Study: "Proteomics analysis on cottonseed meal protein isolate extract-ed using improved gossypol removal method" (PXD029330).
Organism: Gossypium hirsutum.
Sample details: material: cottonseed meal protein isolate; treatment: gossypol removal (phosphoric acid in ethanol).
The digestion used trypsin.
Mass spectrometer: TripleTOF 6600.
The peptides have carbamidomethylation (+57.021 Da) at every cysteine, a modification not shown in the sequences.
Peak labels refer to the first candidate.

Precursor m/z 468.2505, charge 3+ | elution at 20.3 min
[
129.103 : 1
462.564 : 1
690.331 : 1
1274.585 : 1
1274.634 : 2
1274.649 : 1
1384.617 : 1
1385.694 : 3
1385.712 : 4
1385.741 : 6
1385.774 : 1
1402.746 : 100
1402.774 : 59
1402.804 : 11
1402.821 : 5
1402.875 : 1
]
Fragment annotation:
y6: 690.331
y11: 1274.649
y1-H2O: 129.103
p: 1402.746
Best candidate: KEEVKVEVEEGK
Assignment confidence: tentative, 60%
Measured neutral mass: 1401.730 Da